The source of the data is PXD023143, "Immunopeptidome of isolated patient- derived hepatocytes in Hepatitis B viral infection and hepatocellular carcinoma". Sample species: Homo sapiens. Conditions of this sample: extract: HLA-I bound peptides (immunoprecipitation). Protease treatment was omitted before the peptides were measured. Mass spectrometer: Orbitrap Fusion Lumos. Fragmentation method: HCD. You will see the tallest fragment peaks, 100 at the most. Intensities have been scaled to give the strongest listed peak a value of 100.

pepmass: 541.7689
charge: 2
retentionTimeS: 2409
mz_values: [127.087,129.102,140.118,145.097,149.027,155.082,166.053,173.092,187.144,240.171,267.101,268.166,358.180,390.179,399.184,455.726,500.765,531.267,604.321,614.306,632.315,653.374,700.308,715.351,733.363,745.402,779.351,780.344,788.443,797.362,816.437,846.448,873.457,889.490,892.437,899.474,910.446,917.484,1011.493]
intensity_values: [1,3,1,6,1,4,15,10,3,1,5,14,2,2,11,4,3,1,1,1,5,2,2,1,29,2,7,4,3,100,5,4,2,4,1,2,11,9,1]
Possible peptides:
  ATIPRNYTM(ox) (99%)
PTMs: oxidation on M9; Elemental formula: C46H75N13O15S; Calculated monoisotopic mass: 1081.5226 Da; Precursor mass error: +0.6 ppm; Intensity explained: 91%; Backbone bonds with an ion: 7 of 8; Order not shown by the fragments: R5-N6
Identified fragments: a(2) at 145.097; b(2)-H2O at 155.082; y(1) at 166.053; b(2) at 173.092; y(2) at 267.101; b(3)-H2O at 268.166; y(6)-H2O^2 at 390.179; y(6)^2 at 399.184; y(7)^2 at 455.726; int. PRNY at 531.267; int. PRNYT at 632.315; b(6) at 653.374; y(5) at 700.308; y(6)-CH4SO at 733.363; y(6)-H2O at 779.351; a(7) at 788.443; y(6) at 797.362; b(7) at 816.437; y(7)-CH4SO at 846.448; a(8) at 889.490; y(7)-H2O at 892.437; b(8)-H2O at 899.474; y(7) at 910.446; b(8) at 917.484; y(8) at 1011.493